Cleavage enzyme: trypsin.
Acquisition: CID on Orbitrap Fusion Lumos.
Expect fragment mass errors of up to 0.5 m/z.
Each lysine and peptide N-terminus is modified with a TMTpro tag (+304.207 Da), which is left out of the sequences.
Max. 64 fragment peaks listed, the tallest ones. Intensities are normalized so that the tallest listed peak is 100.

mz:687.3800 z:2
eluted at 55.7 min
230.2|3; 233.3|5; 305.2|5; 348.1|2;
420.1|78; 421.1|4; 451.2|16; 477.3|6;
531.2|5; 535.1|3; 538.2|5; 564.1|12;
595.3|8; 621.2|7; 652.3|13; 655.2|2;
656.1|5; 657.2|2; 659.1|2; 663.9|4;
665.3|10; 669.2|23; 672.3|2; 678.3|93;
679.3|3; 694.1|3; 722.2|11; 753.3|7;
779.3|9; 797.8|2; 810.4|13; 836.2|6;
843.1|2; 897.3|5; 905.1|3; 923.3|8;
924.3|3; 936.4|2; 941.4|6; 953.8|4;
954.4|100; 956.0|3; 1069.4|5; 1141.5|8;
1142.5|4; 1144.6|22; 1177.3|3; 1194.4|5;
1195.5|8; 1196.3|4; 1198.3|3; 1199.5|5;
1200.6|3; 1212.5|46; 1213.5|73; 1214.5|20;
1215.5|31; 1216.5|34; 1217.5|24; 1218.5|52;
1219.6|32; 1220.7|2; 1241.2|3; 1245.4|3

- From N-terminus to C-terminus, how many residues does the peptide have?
  Number of residues: 9.

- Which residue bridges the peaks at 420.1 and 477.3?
  For a gap of 57.2, the match is glycine (G), with residue mass 57.0.

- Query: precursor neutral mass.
  With 1.00728 as the proton mass, (m/z − 1.00728) × 2 = 1372.745 Da.

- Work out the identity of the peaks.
  451.2: y1 +K; 538.2: y2 +S; 595.3: y3 +G; 652.3: y4 +G; 753.3: y5 +T; 810.4: y6 +G; 897.3: y7 +S; 954.4: y8 +G; 420.1: b1 +D; 477.3: b2 +G; 564.1: b3 +S; 621.2: b4 +G; 722.2: b5 +T; 779.3: b6 +G; 836.2: b7 +G; 923.3: b8 +S; 936.4: y8-H2O; 678.3: precursor-H2O²⁺; 421.1: b1+i; 924.3: b8+i

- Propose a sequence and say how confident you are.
  DGSGTGGSK (prob. 0.99)